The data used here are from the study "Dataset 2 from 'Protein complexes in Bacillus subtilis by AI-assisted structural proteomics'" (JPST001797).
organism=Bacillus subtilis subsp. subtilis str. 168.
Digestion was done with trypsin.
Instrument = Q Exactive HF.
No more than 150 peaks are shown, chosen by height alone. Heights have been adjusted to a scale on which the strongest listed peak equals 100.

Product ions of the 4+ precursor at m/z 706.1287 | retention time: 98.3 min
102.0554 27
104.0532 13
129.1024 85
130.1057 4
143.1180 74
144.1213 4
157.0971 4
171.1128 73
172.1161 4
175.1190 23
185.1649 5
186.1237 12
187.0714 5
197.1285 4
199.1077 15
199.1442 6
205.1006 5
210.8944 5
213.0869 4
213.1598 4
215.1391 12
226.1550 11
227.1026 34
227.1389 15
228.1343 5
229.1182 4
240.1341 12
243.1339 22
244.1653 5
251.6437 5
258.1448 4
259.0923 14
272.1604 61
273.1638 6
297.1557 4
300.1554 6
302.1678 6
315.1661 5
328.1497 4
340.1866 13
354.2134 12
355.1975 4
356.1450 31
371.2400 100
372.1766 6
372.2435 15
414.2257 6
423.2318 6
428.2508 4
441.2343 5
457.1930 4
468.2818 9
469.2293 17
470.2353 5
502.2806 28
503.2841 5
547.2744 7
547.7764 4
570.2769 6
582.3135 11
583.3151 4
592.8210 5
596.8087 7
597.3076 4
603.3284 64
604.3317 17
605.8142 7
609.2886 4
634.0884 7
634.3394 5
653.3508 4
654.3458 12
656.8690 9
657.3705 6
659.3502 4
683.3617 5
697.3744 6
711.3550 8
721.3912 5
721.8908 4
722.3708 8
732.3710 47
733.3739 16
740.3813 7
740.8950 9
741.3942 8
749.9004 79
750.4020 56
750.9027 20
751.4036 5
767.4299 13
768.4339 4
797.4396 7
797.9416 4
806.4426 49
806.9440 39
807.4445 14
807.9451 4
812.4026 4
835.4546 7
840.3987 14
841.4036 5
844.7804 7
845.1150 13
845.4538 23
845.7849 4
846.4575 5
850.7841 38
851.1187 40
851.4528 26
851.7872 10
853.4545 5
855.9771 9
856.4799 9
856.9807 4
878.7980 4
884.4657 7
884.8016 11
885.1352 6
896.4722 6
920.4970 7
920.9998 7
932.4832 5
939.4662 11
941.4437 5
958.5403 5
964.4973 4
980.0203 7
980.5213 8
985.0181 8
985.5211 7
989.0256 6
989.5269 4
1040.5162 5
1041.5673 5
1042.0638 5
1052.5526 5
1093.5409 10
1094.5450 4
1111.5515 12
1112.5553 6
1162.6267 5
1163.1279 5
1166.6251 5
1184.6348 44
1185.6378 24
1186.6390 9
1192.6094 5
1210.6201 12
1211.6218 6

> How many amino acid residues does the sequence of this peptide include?
It has 25 residues.

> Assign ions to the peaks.
imm E (102.0554); imm M (104.0532); a2 (143.1180); a2 13C (144.1213); b2 (171.1128); b2 13C (172.1161); y1 (175.1190); int. VL-CO (185.1649); y3++ (186.1237); int. GE (187.0714); int. PV (197.1285); int. TP (199.1077); int. VL (213.1598); int. LT (215.1391); int. KP (226.1550); int. PE (227.1026); int. EV (229.1182); int. EK-H2O (240.1341); y4-NH3++ (243.1339); a3 (244.1653); y4++ (251.6437); int. EK (258.1448); int. EE (259.0923); b3 (272.1604); b3 13C (273.1638); int. GEK-H2O (297.1557); int. LGE (300.1554); y5++ (302.1678); int. GEK (315.1661); int. TPE (328.1497); int. PEI (340.1866); y3-NH3 (354.2134); int. EKP (355.1975); int. PEE (356.1450); y3 (371.2400); int. EEI (372.1766); y3 13C (372.2435); y7-H2O++ (414.2257); y7++ (423.2318); int. LGEK (428.2508); int. LTPE (441.2343); int. TPEE (457.1930); int. KPEI (468.2818); int. PEEI (469.2293); int. PEEI 13C (470.2353); y4 (502.2806); y4 13C (503.2841); int. PEEIL (582.3135); int. PEEIL 13C (583.3151); y10++ (592.8210); y5 (603.3284); y5 13C (604.3317); b6-H2O (609.2886); y11++ (656.8690); y11++ 13C (657.3705); int. PEILET (683.3617); int. PEEILE (711.3550); y12++ (721.3912); y12++ 13C (721.8908); b7-H2O (722.3708); y6 (732.3710); y6 13C (733.3739); b7 (740.3813); y13-H2O++ (740.8950); y13-H2O++ 13C (741.3942); y13++ (749.9004); y13++ 13C (750.4020); y13++ 13C2 (750.9027); y13++ 13C3 (751.4036); y14-H2O++ (797.4396); y14-H2O++ 13C (797.9416); y14++ (806.4426); y14++ 13C (806.9440); y14++ 13C2 (807.4445); y14++ 13C3 (807.9451); b8-H2O (835.4546); y7 (845.4538); y7 13C (846.4575); y22+++ (850.7841); y22+++ 13C (851.1187); y22+++ 13C2 (851.4528); y22+++ 13C3 (851.7872); y15++ (855.9771); y15++ 13C (856.4799); y15++ 13C2 (856.9807); y23+++ (884.4657); y23+++ 13C (884.8016); y23+++ 13C2 (885.1352); y16++ (920.4970); y16++ 13C (920.9998); b17++ (932.4832); y8 (958.5403); b9-H2O (964.4973); b18-H2O++ (980.0203); b18-H2O++ 13C (980.5213); y17++ (985.0181); y17++ 13C (985.5211); b18++ (989.0256); b18++ 13C (989.5269); y18++ (1041.5673); y18++ 13C (1042.0638); b10-H2O (1093.5409); b10-H2O 13C (1094.5450); b10 (1111.5515); b10 13C (1112.5553); y20++ (1162.6267); y20++ 13C (1163.1279); y10-H2O (1166.6251); y10 (1184.6348); y10 13C (1185.6378); y10 13C2 (1186.6390); b11-H2O (1192.6094); b11 (1210.6201); b11 13C (1211.6218)

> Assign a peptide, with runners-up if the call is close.
1. GLTPEEILEEVLGEKPEILETMPVR - 99%

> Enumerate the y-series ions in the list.
y1, y3, y4, y5, y6, y7, y8, y10, y11, y12, y13, y14, y15, y16, y17, y18, y20, y22 and y23.